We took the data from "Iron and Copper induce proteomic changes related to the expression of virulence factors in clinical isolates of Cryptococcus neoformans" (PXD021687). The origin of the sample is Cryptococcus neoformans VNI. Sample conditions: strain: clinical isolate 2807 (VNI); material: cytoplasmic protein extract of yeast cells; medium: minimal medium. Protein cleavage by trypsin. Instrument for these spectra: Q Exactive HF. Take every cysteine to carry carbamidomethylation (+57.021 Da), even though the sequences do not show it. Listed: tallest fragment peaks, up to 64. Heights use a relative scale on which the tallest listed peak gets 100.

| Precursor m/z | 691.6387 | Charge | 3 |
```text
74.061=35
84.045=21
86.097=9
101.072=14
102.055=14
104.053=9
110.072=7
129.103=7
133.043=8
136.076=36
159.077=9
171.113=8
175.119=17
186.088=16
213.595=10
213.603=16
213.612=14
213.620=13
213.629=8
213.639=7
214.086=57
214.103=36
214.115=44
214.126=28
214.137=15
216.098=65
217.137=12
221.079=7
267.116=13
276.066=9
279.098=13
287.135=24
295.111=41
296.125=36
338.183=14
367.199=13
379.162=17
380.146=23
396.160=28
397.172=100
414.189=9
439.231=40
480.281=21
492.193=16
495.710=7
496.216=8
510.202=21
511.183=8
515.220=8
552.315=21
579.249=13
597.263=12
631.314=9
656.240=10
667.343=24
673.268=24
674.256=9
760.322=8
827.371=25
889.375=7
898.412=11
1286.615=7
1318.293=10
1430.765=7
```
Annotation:
  74.061 a1
  84.045 imm E-H2O
  86.097 imm L/I
  101.072 imm Q
  102.055 imm E
  110.072 imm H
  133.043 imm C(cam)
  136.076 imm Y
  175.119 y1
  287.135 int. TGQ
  338.183 y2
  414.189 y6^2+
  439.231 y3
  495.710 b9^2+
  496.216 b5
  515.220 b10-H2O^2+
  552.315 y4
  579.249 b6-H2O
  597.263 b6
  667.343 y5
  760.322 b7
  827.371 y6
  889.375 b8
  898.412 y7
Potential peptides:
1. TAHGETYETGQACDLTYR - confident, 99%
Modifications: only the fixed ones; Formula: C86H129N25O33S; Backbone bonds with an ion: 12 of 17; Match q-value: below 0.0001; Source protein: Inactive metallocarboxypeptidase ECM14 (CNAG_02282, J9VV13); Position in protein: 427-444; Observed mass: 2071.894 Da; Residues the ladder does not order: T1-E5, G10-Q11